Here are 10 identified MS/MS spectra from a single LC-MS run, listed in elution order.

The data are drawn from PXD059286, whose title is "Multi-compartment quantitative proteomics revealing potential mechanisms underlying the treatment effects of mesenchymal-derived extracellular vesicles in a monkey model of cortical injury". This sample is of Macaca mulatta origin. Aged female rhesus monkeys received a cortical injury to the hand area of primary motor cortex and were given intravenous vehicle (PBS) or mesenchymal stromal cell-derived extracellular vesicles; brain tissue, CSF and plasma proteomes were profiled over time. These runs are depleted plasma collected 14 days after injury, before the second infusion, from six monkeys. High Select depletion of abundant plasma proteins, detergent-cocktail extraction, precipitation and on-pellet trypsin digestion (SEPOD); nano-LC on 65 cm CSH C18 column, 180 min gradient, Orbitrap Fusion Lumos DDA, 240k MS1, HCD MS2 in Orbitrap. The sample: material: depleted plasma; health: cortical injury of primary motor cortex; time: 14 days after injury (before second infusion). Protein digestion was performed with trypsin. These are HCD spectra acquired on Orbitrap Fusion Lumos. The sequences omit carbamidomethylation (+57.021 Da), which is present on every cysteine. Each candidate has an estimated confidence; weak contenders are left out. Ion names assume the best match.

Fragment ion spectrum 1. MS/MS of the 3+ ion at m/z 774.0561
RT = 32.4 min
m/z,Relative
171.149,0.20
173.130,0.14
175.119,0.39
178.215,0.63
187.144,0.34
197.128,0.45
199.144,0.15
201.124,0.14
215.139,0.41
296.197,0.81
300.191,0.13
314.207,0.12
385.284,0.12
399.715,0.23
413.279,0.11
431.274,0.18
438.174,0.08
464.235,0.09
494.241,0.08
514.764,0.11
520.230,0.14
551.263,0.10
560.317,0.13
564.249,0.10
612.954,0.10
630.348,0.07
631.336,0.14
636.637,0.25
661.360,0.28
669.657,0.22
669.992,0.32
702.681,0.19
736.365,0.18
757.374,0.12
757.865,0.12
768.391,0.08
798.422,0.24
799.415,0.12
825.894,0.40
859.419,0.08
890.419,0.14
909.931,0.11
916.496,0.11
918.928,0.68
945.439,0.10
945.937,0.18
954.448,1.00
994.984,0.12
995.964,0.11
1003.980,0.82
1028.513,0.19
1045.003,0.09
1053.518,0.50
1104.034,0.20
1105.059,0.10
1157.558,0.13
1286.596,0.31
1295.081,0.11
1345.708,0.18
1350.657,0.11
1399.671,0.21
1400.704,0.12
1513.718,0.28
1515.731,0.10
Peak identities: 175.12 [y1], 431.27 [y3], 560.32 [y4], 661.36 [y5], 798.42 [y6], 399.72 [y6++], 464.24 [y7++], 1028.51 [y8], 514.76 [y8++], 1157.56 [y9], 1286.60 [y10], 1399.67 [y11], 1513.72 [y12], 757.37 [y12++], 825.89 [y13++], 890.42 [y14++], 918.93 [y15++], 954.45 [y16++], 1003.98 [y17++], 669.66 [y17+++], 1053.52 [y18++], 702.68 [y18+++], 1104.03 [y19++], 736.37 [y19+++], 215.14 [b2], 314.21 [b3], 413.28 [b4], 945.44 [b17++], 909.93 [y15-H2O++], 945.94 [y16-NH3++], 994.98 [y17-H2O++], 1045.00 [y18-NH3++], 197.13 [b2-H2O], 296.20 [b3-H2O], 187.14 [a2], 768.39 [precursor-NH3+++], 171.15 [VV-CO internal], 173.13 [TV-CO internal], 199.14 [VV internal], 201.12 [TV internal], 300.19 [TVV internal], 438.17 [GEHN internal], 669.99 [y17+++ iso1]
What it could be: {"ITVVAGEHNIEETEHTEQKR": "very high"}
Elemental formula: C97H158N30O36; Precursor mass error: +0.4 ppm; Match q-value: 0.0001

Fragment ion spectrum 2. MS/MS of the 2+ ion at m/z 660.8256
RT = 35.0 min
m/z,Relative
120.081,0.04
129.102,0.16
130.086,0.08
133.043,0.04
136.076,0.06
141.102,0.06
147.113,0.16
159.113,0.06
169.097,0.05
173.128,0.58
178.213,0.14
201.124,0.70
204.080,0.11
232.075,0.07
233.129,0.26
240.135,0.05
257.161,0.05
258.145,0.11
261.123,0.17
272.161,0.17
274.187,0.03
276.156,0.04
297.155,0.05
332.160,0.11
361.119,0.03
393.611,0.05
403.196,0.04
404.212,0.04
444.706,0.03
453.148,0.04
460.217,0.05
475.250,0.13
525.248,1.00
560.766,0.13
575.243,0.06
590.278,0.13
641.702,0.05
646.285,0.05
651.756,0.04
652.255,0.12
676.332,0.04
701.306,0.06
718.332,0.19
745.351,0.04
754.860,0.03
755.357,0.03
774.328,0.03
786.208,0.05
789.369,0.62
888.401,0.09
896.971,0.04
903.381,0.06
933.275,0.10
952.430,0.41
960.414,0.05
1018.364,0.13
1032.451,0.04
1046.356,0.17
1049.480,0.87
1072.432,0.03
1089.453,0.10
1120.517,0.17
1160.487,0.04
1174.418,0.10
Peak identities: 147.11 [y1], 276.16 [y2], 404.21 [y3], 475.25 [y4], 590.28 [y5], 718.33 [y6], 789.37 [y7], 952.43 [y8], 1049.48 [y9], 525.25 [y9++], 1120.52 [y10], 560.77 [y10++], 201.12 [b2], 272.16 [b3], 129.10 [y1-H2O], 130.09 [y1-NH3], 258.15 [y2-H2O], 701.31 [y6-NH3], 1032.45 [y9-NH3], 173.13 [a2], 141.10 [AP-CO internal], 169.10 [AP internal], 233.13 [PY-CO internal], 261.12 [PY internal], 332.16 [APY internal], 403.20 [APYA internal], 460.22 [PYAQ internal], 575.24 [PYAQD internal], 646.29 [PYAQDA internal], 136.08 [Y immonium]
What it could be: {"SLAPYAQDAQEK": "very high"}
Elemental formula: C57H89N15O21; Precursor mass error: +0.7 ppm; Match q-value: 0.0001

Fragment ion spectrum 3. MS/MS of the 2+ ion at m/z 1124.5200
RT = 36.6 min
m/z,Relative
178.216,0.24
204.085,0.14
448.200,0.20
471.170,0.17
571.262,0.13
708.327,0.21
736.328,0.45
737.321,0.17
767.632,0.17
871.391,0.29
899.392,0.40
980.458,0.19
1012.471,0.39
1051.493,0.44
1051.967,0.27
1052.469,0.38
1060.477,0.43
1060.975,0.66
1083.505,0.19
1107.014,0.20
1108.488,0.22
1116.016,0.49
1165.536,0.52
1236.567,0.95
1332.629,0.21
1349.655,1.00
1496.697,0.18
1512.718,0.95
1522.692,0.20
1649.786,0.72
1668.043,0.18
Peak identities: 1051.49 [y9], 1165.54 [y10], 1236.57 [y11], 1349.66 [y12], 1512.72 [y13], 1649.79 [y14], 980.46 [y16++], 1060.48 [y17++], 736.33 [b5], 899.39 [b6], 1012.47 [b7], 1083.51 [b8], 1332.63 [y12-NH3], 1051.97 [y17-NH3++], 708.33 [a5], 871.39 [a6], 1116.02 [precursor-NH3++], 448.20 [YFH internal], 471.17 [CYF internal], 1052.47 [y17-NH3++ iso1], 1060.98 [y17++ iso1]
What it could be: {"KCYFHYLANGYNENNGRK": "high"}
Elemental formula: C99H142N30O29S; Precursor mass error: -1.1 ppm; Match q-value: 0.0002

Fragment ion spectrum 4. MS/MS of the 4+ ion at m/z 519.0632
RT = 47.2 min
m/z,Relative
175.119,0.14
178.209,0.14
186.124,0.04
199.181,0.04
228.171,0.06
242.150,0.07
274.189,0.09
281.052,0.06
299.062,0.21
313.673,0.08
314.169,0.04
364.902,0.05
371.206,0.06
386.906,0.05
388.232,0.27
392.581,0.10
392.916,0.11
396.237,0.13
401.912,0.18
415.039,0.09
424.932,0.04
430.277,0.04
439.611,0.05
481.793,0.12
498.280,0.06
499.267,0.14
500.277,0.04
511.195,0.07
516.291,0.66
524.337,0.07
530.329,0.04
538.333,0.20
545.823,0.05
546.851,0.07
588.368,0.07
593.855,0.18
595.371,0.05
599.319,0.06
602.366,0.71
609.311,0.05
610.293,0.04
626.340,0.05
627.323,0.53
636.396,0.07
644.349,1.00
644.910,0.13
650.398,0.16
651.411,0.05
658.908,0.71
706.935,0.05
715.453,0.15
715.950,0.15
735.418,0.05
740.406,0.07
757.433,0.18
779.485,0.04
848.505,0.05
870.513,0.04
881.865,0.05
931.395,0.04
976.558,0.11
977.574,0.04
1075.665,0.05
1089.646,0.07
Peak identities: 175.12 [y1], 274.19 [y2], 388.23 [y3], 516.29 [y4], 644.35 [y5], 757.43 [y6], 870.51 [y7], 228.17 [b2], 481.79 [b8++], 1075.67 [b9], 538.33 [b9++], 602.37 [b10++], 401.91 [b10+++], 658.91 [b11++], 439.61 [b11+++], 715.45 [b12++], 779.49 [b13++], 371.21 [y3-NH3], 498.28 [y4-H2O], 499.27 [y4-NH3], 627.32 [y5-NH3], 314.17 [y5-NH3++], 740.41 [y6-NH3], 593.86 [b10-NH3++], 650.40 [b11-NH3++], 706.94 [b12-NH3++], 242.15 [IQ internal], 715.95 [b12++ iso1]
What it could be: {"KVIEKVQHIQLLQQNVR": "very high"}
Elemental formula: C92H161N29O25; Precursor mass error: +0.9 ppm; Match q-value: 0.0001

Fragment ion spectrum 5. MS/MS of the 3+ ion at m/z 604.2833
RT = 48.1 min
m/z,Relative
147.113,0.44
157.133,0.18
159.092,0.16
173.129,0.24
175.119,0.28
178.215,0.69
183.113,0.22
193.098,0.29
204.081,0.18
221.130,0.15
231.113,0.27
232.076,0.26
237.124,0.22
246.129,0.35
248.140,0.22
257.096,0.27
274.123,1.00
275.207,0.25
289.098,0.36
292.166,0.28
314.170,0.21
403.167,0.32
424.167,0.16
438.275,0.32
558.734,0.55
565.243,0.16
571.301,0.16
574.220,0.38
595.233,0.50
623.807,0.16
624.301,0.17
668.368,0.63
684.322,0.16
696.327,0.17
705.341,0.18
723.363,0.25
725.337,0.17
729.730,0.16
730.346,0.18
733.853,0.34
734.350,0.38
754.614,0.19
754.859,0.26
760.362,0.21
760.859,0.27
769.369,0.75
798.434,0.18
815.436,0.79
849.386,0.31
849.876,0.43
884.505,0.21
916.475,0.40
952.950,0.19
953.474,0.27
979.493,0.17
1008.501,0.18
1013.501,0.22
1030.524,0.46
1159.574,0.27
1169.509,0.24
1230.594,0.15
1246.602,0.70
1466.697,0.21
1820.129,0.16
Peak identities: 147.11 [y1], 275.21 [y2], 438.28 [y3], 668.37 [y5], 815.44 [y6], 916.48 [y7], 1030.52 [y8], 1159.57 [y9], 1246.60 [y10], 623.81 [y10++], 705.34 [y11++], 1466.70 [y12], 733.85 [y12++], 769.37 [y13++], 849.39 [y14++], 274.12 [b2], 565.24 [b5], 1013.50 [y8-NH3], 696.33 [y11-H2O++], 725.34 [y12-NH3++], 760.36 [y13-H2O++], 760.86 [y13-NH3++], 246.13 [a2], 204.08 [CA-CO internal], 232.08 [CA internal], 289.10 [CAG internal], 734.35 [y12++ iso1]
What it could be: {"LCAGYSENTFTEYKK": "very high"}
Elemental formula: C80H119N19O27S; Precursor mass error: +2.1 ppm; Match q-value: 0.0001

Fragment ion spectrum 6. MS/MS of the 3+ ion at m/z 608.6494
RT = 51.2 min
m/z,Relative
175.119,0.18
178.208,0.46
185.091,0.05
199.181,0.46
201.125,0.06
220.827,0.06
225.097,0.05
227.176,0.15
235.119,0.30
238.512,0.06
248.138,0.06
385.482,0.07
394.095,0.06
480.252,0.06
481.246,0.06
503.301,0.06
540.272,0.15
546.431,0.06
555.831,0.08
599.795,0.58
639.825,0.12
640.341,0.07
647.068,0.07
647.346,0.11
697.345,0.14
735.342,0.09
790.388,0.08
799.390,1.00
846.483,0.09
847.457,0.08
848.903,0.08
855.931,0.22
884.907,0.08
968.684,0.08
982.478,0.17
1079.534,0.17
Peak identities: 503.30 [y4], 846.48 [y7], 639.83 [y11++], 697.35 [y12++], 799.39 [y14++], 855.93 [y15++], 227.18 [b2], 1079.53 [b10], 540.27 [b10++], 790.39 [y14-H2O++], 199.18 [a2]
What it could be: {"LLGFDSCGKTEIAERK": "high"}
Elemental formula: C78H130N22O26S; Precursor mass error: +0.9 ppm; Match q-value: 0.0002

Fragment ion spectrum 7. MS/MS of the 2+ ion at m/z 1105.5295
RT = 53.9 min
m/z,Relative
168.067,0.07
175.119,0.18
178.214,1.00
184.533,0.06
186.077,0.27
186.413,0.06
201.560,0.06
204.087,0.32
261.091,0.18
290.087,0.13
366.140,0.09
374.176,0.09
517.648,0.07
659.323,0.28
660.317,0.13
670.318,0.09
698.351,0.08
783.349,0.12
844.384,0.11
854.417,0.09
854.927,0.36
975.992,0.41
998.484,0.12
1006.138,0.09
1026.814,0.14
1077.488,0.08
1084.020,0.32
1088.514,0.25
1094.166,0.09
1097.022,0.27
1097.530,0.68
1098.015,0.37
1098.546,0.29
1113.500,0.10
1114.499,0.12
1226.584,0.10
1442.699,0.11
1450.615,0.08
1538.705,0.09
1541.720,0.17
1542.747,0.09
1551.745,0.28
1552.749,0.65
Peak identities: 175.12 [y1], 670.32 [y6], 998.48 [y9], 1226.58 [y11], 1551.75 [y15], 854.42 [y16++], 261.09 [b2], 374.18 [b3], 659.32 [b5], 1113.50 [b10], 1097.02 [precursor-NH3++], 1097.53 [precursor-NH3++ iso1], 1114.50 [b10 iso1]
What it could be: {"MELERPGGNEVTQVGSTSYR": "high"}
Elemental formula: C91H148N28O34S; Precursor mass error: +0.5 ppm; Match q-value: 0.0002

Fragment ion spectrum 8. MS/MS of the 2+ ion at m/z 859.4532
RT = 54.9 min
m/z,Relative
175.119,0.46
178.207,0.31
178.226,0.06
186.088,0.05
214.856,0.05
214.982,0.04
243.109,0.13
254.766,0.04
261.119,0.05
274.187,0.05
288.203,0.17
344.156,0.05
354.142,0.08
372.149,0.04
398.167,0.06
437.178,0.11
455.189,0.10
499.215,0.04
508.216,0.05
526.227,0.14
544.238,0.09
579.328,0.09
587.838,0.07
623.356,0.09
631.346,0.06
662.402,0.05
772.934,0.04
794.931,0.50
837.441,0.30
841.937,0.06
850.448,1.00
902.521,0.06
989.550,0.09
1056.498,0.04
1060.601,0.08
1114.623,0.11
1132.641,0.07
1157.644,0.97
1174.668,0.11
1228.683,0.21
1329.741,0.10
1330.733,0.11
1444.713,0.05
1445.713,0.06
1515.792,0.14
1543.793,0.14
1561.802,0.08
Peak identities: 175.12 [y1], 274.19 [y2], 662.40 [y5], 1174.67 [y10], 587.84 [y10++], 623.36 [y11++], 794.93 [y15++], 372.15 [b4], 544.24 [b6], 1056.50 [b11], 1444.71 [b14], 1543.79 [b15], 902.52 [y7-NH3], 989.55 [y8-NH3], 1060.60 [y9-NH3], 1157.64 [y10-NH3], 579.33 [y10-NH3++], 1228.68 [y11-NH3], 1329.74 [y12-NH3], 354.14 [b4-H2O], 455.19 [b5-H2O], 526.23 [b6-H2O], 344.16 [a4], 1515.79 [a15], 850.45 [precursor-H2O++], 186.09 [GQ internal], 243.11 [GGQ internal], 1330.73 [y12-NH3 iso1], 1445.71 [b14 iso1]
What it could be: {"EGGQTAPASTRLFQVR": "high"}
Elemental formula: C73H120N24O24; Precursor mass error: +0.6 ppm; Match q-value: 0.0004

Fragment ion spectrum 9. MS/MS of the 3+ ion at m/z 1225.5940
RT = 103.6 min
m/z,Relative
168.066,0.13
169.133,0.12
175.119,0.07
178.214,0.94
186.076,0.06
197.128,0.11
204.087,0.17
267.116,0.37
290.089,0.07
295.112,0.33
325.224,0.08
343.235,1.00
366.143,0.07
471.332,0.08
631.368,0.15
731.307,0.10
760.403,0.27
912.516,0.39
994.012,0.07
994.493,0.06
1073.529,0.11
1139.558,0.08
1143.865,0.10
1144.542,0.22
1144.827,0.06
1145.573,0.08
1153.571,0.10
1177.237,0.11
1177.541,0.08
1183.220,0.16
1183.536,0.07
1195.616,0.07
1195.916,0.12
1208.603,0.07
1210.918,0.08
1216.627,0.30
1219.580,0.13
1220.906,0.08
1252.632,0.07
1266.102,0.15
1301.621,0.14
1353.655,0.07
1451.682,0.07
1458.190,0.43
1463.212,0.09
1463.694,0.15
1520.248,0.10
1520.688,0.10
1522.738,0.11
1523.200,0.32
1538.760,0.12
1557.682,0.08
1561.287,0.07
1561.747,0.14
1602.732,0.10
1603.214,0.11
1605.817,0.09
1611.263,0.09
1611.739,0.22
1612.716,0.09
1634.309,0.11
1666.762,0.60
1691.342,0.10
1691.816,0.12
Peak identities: 343.24 [y3], 471.33 [y4], 631.37 [y5], 760.40 [y6], 1073.53 [y9], 1634.31 [y28++], 295.11 [b2], 994.01 [b16++], 1266.10 [b21++], 1301.62 [b22++], 1458.19 [b25++], 1522.74 [b26++], 1602.73 [b27++], 1666.76 [b28++], 325.22 [y3-H2O], 1353.66 [y12-NH3], 1144.54 [b19-NH3++], 267.12 [a2], 1219.58 [precursor-H2O+++], 169.13 [PV-CO internal], 197.13 [PV internal], 731.31 [PTDECK internal]
What it could be: {"MYLGYEYITAIRNLREGTCPEAPTDECKPVK": "high"}
Elemental formula: C160H252N42O51S3; Precursor mass error: +0.6 ppm; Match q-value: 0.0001

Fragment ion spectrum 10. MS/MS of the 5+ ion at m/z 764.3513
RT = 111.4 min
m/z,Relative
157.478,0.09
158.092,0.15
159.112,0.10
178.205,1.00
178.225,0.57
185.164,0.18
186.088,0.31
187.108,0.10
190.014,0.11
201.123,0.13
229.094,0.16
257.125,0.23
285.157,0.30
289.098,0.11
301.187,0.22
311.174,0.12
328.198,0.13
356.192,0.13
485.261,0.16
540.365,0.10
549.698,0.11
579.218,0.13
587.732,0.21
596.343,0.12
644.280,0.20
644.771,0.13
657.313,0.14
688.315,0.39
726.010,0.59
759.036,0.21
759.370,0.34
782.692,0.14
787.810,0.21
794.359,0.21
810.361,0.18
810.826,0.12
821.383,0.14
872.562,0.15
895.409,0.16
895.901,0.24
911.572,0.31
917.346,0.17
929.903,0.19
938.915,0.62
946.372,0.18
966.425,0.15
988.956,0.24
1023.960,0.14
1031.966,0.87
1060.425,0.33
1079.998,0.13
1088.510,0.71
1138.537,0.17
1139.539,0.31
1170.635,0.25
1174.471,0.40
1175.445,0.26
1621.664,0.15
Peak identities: 794.36 [y6], 966.43 [y8], 810.36 [y14++], 895.41 [y16++], 938.92 [y17++], 1031.97 [y19++], 688.32 [y19+++], 1088.51 [y20++], 726.01 [y20+++], 759.04 [y21+++], 946.37 [b8], 1060.43 [b9], 1174.47 [b10], 587.73 [b10++], 644.28 [b11++], 158.09 [y1-NH3], 929.90 [y17-H2O++], 1080.00 [y20-NH3++], 579.22 [b10-NH3++], 159.11 [SV-CO internal], 186.09 [AN internal], 187.11 [SV internal], 201.12 [IS internal], 229.09 [NN internal], 257.13 [ANA internal], 285.16 [NAV internal], 356.19 [ANAV internal], 759.37 [y21+++ iso1]
What it could be: {"GMVHDENYNNLANAVISVSGINHDVTSGDHGDYFR": "high"}
Elemental formula: C162H241N49O57S; Precursor mass error: +0.4 ppm; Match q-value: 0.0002